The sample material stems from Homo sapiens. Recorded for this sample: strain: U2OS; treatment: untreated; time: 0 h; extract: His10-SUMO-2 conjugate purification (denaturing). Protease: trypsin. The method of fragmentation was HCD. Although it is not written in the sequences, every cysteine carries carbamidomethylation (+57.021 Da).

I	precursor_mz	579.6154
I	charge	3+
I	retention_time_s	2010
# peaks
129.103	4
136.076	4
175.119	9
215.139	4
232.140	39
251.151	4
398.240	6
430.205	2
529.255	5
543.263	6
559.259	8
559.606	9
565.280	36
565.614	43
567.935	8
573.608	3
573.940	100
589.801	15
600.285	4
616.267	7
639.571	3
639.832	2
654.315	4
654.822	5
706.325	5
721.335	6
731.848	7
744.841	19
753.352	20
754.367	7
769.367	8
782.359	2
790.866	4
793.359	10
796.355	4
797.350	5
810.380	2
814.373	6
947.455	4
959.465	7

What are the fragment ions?
imm(Y) (136.08) | y1 (175.12) | internal-TL (215.14) | y2 (232.14) | b3 (430.21) | y5-NH3 (543.26) | parent-H2O^3 (573.61) | parent-NH3^3 (573.94) | y11^2 (589.80) | b5 (616.27) | y12^2 (654.32) | y12^2+i (654.82) | y6-NH3 (706.33) | b13-NH3^2 (744.84) | b13^2 (753.35) | y14^2 (769.37) | y7-NH3 (793.36) | b7-H2O (796.36) | b7-NH3 (797.35) | y7 (810.38) | b7 (814.37)

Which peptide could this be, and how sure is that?
1. [Carbamyl]-RTEEGPTLSYGRDGR	almost certain, 99%

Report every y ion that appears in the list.
y1, y2, y7, y11, y12 and y14.

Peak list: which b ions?
b3, b5, b7 and b13.